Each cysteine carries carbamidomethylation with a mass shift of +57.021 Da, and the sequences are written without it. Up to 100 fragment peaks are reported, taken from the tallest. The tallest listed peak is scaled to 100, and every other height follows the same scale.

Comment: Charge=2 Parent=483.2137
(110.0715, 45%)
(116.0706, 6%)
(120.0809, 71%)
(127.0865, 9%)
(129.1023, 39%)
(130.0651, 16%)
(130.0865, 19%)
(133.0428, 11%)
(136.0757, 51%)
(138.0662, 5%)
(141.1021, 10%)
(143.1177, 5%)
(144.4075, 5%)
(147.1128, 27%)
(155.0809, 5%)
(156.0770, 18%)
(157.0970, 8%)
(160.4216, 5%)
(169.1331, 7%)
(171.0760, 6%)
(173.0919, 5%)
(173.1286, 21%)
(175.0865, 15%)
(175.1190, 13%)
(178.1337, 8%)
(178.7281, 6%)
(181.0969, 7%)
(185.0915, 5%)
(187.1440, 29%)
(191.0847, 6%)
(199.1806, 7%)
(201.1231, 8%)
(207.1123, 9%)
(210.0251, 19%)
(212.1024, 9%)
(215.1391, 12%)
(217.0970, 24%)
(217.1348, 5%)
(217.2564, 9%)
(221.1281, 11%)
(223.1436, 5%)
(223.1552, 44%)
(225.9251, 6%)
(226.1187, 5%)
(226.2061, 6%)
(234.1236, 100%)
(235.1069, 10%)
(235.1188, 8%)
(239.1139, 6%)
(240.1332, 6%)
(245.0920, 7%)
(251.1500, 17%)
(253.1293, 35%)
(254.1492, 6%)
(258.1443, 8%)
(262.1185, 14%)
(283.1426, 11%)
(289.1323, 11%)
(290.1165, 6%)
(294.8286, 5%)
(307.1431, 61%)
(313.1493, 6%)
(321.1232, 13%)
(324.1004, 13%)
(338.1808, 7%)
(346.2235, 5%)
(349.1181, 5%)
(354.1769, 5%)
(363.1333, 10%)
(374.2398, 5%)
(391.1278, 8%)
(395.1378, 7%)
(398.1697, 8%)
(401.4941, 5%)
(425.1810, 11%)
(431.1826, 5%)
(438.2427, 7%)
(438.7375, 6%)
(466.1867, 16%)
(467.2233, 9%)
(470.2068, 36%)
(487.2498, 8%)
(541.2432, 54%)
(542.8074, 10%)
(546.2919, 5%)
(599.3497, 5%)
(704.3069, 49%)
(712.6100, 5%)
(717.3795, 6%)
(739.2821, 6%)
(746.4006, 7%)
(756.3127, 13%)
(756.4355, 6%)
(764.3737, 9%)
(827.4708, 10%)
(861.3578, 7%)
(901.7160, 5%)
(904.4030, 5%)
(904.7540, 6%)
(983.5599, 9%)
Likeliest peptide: NFYAYCK
Posterior probability: 0.99
Monoisotopic mass: 964.4113 Da; Cleavages seen: 5 of 6; Source protein: -diketo-5-methylthio-1-phosphopentane phosphatase (A0A0F7SY36); Residues: 93-99; Taxon: Phaffia rhodozyma
Fragment matches:
F immonium	120.08
y1-H2O	129.10
y1-NH3	130.09
C(cam) immonium	133.04
Y immonium	136.08
y1	147.11
a2	234.12
b2-NH3	245.09
b2	262.12
y2-H2O	289.13
y2-NH3	290.12
y2	307.14
int(AYC)	395.14
int(YAY)	398.17
b3	425.18
y3	470.21
y4	541.24
y5	704.31
Likely co-fragmented peptide: HILTGVALRPGGEK [z=3] - b2 251.15, y5 487.25, y7 756.44, y8 827.47, y10 983.56

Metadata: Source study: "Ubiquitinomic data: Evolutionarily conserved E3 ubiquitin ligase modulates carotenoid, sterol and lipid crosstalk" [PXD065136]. The sample under study is from Phaffia rhodozyma. Sample details: strain: CBS 6938; genotype: wild type; material: cells; time: 12 h culture; extract: K-ε-GG ubiquitin remnant peptide enrichment. Peptides were produced with trypsin as the protease. MS instrument: Q Exactive HF-X | fragmentation: HCD.